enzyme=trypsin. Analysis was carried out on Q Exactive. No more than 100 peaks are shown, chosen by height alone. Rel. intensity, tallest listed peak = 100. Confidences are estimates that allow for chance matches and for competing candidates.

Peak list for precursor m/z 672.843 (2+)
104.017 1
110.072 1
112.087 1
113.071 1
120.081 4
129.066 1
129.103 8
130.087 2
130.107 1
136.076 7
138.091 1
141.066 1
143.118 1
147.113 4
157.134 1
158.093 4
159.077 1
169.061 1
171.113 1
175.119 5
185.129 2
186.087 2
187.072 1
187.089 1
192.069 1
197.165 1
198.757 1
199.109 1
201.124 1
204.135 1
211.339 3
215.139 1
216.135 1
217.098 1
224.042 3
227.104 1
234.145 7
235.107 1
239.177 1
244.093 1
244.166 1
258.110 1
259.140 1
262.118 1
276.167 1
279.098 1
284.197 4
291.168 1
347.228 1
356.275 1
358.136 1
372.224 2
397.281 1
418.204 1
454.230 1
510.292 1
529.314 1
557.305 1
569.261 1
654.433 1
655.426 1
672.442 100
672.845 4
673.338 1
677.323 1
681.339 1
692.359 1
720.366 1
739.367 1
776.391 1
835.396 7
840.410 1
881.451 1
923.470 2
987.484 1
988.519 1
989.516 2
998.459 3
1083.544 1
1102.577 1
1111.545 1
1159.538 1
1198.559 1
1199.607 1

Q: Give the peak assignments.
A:
y1 +K: 147.113
y2 +S: 234.145
y3 +L: 347.228
y4 +Y: 510.292
b5: 557.305
b6 +Y: 720.366
b7 +D: 835.396
b7++: 418.204
b8 +Y: 998.459
b9 +L: 1111.545
y1-H2O: 129.103
y1-NH3: 130.087
y2-H2O: 216.135
a5: 529.314
a9: 1083.544
prec++: 672.845
imm(R-NH3): 112.087
imm(Y): 136.076
y1-H2O iso1: 130.107

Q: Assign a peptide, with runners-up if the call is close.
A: TRDAIYDYLSK
Conf.: firm, 99%